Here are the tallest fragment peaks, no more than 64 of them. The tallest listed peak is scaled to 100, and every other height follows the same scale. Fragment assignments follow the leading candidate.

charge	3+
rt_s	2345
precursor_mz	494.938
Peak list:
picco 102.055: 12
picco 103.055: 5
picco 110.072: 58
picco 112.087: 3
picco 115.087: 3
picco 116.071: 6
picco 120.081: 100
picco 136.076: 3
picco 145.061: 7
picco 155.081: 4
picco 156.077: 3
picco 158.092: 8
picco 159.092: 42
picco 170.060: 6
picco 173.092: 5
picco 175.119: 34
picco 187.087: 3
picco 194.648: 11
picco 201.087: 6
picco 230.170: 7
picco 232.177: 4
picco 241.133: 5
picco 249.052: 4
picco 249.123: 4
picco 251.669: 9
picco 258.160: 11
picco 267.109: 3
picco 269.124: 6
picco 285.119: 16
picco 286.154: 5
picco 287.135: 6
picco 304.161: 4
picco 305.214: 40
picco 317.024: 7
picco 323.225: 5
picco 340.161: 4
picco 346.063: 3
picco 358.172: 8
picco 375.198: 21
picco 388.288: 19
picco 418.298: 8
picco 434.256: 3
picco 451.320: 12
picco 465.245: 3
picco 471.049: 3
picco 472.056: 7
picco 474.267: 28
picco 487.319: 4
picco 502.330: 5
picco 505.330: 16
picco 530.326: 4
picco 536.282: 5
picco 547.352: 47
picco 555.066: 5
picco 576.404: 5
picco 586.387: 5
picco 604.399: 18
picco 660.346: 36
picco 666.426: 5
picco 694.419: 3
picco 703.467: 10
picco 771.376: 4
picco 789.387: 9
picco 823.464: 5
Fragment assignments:
mz,ion
175.12,y1 +R
304.16,y2 +E
375.20,y3 +A
474.27,y4 +V
660.35,y5 +W
789.39,y6 +E
547.35,b2 +K[+304.2071]N
694.42,b3 +F
823.46,b4 +E
158.09,y1-NH3
286.15,y2-H2O
287.14,y2-NH3
358.17,y3-NH3
771.38,y6-H2O
530.33,b2-NH3
666.43,a3
173.09,internal-AE-CO
201.09,internal-AE
102.06,imm(E)
112.09,imm(R-NH3)
120.08,imm(F)
159.09,imm(W)
305.21,whole tag
ID: K[+304.2071]NFEWVAER (high, 98%)
Matched intensity: 57% | Backbone bonds with an ion: 7 of 8 | Source protein: Bifunctional phosphoribosylaminoimidazole carboxylase/phosphoribosylaminoimidazole succinocarboxamide synthetase (PAICS, P22234) | Organism: Homo sapiens | Observed mass: 1481.792 Da | Residues whose order the peaks leave open: K1-N2

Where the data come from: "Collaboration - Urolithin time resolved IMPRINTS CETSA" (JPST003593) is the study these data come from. The sample derives from Homo sapiens. Sample conditions: strain: HEK293; material: cells; fraction: 8. Proteolysis: trypsin. Setup: Q Exactive, HCD.